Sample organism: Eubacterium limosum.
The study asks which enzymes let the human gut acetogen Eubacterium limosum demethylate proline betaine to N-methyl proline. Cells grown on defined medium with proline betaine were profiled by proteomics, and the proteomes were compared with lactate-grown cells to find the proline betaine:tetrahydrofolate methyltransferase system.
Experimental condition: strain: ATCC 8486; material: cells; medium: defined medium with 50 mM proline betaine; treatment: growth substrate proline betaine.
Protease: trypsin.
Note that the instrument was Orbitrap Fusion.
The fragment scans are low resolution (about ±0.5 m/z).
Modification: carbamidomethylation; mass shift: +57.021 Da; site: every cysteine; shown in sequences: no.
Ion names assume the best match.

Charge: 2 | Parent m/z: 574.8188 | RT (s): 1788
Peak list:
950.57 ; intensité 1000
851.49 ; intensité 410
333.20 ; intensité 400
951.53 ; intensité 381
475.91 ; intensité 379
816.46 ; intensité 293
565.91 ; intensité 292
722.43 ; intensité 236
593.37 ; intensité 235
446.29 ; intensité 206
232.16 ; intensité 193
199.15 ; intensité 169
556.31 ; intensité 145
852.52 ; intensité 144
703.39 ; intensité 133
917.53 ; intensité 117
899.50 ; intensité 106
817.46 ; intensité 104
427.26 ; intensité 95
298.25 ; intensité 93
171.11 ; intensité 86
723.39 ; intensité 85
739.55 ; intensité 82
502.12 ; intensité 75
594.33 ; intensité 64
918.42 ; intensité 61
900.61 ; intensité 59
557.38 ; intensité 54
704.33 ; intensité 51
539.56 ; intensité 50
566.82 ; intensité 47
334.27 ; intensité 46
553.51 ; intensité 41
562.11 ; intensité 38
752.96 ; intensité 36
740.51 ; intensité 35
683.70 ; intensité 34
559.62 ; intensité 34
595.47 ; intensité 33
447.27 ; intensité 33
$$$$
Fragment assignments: 950.57 [y8], 851.49 [y7], 333.20 [y3], 951.53 [y8 iso1], 475.91 [y8^2], 816.46 [b7], 565.91 [p-H2O^2], 722.43 [y6], 593.37 [y5], 446.29 [y4], 232.16 [y2], 199.15 [b2], 556.31 [b5], 852.52 [y7 iso1], 703.39 [b6], 917.53 [b8], 899.50 [b8-H2O], 817.46 [b7 iso1], 427.26 [b4], 298.25 [b3], 171.11 [a2], 723.39 [y6 iso1], 594.33 [y5 iso1], 918.42 [b8 iso1], 900.61 [b8-H2O iso1], 557.38 [b5 iso1], 447.27 [y4 iso1]
First choice: VVVEEFLTGR
Confidence in the match: 99%
Modifications: none; Formula: C52H85N13O16; Monoisotopic mass: 1147.6237 Da; Matched intensity: 90%; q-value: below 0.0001; Source protein: Phosphoribosylamine--glycine ligase (purD, A0AAC9W3Q1)